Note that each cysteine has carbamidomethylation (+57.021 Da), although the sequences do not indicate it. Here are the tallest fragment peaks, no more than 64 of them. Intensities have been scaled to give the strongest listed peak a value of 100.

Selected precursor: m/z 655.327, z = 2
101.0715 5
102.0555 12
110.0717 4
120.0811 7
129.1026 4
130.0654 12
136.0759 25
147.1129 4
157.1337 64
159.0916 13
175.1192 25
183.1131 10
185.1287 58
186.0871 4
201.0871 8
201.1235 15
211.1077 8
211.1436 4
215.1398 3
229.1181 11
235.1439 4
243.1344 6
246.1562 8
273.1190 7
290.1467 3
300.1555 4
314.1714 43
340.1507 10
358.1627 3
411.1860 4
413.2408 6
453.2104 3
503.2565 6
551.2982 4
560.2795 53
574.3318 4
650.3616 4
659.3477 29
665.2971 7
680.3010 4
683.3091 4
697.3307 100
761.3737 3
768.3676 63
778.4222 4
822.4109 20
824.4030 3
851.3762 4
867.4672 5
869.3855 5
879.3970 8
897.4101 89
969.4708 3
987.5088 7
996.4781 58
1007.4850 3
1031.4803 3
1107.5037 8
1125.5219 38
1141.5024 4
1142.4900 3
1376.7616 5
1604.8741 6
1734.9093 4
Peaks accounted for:
imm(E) 102.0555
imm(F) 120.0811
imm(Y) 136.0759
a2 157.1337
y1 175.1192
b2 185.1287
EA internal 201.0871
EV-CO internal 201.1235
EV-H2O internal 211.1077
LE-CO internal 215.1398
EV internal 229.1181
LE internal 243.1344
y2-NH3 273.1190
y2 290.1467
VEA internal 300.1555
b3 314.1714
EVE-H2O internal 340.1507
EVE internal 358.1627
b4 413.2408
y3 453.2104
y5-NH3 680.3010
y5 697.3307
y6 768.3676
y7-H2O 879.3970
y7 897.4101
y8 996.4781
y9-H2O 1107.5037
y9 1125.5219
Candidate sequences:
* ALEVEAPFYDR: high, 99%
Matched intensity: 72%; Species: Trypanosoma brucei; Neutral mass: 1308.639 Da; Residues whose order the peaks leave open: A1-L2, P7-F8

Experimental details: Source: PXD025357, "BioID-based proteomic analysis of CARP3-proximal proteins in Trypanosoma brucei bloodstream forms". Source species: Trypanosoma brucei. Protease used: trypsin. The instrument was Q Exactive. Fragment m/z values are singly charged equivalents where a charge could be assigned, and as recorded otherwise.